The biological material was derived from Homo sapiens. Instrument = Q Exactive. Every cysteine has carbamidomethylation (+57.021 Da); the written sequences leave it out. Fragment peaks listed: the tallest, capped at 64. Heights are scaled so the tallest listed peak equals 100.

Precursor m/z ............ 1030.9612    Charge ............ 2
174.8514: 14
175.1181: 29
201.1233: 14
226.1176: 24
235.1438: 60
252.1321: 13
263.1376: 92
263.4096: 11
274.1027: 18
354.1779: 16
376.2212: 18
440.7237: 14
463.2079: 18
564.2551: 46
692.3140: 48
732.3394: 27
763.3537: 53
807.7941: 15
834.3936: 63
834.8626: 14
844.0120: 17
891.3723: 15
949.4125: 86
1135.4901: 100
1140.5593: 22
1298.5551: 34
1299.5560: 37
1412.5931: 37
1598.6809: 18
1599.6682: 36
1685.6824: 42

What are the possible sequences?
1. VYLSGENYWDAAQTCQR - 99%

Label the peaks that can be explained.
175.1181  y1
463.2079  y3
564.2551  y4
692.3140  y5
834.3936  y7
949.4125  y8
1135.4901  y9
1412.5931  y11
1685.6824  y14
263.1376  b2
376.2212  b3
763.3537  b7
1298.5551  b11
1598.6809  b14
891.3723  y15-NH3(2+)
235.1438  a2
201.1233  internal LS
274.1027  internal SGE
1299.5560  b11 13C

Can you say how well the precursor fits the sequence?
We calculate m/z 1030.9602, so the error is +1.0 ppm.

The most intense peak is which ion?
The ion y9 accounts for m/z 1135.4901: the last 9 residues (WDAAQTCQR), charge 1+.

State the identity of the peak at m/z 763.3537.
The ion b7 accounts for m/z 763.3537: the first 7 residues (VYLSGEN), charge 1+.